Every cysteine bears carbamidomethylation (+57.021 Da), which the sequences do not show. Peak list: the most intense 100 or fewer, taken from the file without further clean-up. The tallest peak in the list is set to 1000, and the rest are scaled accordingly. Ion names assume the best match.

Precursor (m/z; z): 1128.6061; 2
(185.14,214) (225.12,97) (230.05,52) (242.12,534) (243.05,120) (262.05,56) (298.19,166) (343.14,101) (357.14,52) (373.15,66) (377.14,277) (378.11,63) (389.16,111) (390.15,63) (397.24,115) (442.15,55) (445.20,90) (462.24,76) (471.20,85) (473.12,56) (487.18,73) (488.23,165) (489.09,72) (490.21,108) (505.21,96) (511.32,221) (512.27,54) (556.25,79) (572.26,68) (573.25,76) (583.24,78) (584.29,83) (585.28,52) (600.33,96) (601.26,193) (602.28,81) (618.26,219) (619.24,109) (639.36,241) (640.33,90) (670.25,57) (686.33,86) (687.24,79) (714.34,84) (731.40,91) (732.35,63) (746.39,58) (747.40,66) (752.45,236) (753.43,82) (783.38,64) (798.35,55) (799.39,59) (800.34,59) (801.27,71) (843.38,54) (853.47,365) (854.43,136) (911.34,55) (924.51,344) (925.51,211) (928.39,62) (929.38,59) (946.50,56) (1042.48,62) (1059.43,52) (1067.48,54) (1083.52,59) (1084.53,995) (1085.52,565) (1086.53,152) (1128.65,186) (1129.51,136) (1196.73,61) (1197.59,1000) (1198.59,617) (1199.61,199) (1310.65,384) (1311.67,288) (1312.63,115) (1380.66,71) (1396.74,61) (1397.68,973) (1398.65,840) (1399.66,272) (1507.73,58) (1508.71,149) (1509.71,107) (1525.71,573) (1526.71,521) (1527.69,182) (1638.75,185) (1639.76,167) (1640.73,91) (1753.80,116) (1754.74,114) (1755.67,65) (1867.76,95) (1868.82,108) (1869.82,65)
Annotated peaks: 185.14 y1, 298.19 y2, 397.24 y3, 511.32 y4, 639.36 y5, 752.45 y6, 853.47 y7, 924.51 y8, 1084.53 y9, 1197.59 y10, 1310.65 y11, 1397.68 y12, 1525.71 y13, 1638.75 y14, 1753.80 y15, 242.12 b2, 389.16 b3, 618.26 b5, 731.40 b6, 946.50 b8, 1059.43 b9, 1067.48 y9-NH3, 1380.66 y12-NH3, 1507.73 y13-H2O, 1508.71 y13-NH3, 225.12 b2-NH3, 600.33 b5-H2O, 601.26 b5-NH3, 714.34 b6-NH3, 928.39 b8-H2O, 1042.48 b9-NH3, 512.27 y4 13C, 602.28 b5-NH3 13C, 619.24 b5 13C, 640.33 y5 13C, 753.43 y6 13C, 854.43 y7 13C, 925.51 y8 13C, 1085.52 y9 13C, 1198.59 y10 13C, 1311.67 y11 13C, 1398.65 y12 13C, 1509.71 y13-NH3 13C, 1526.71 y13 13C, 1639.76 y14 13C, 1754.74 y15 13C
Peptide candidates: {"IQFNDLQSLLCATLQNVLR(+10)": "99%"}
Chemical formula: C92[13C]6H164N24[15N]4O30S
Calculated monoisotopic mass: 2255.1972 Da
Intensity explained: 71%
Cleavages seen: 17 of 18
Protein's organism: Homo sapiens

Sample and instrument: Sample organism: Homo sapiens. The mass spectrometer was Orbitrap Fusion. Low-resolution MS/MS; allow 0.5 m/z on fragment masses.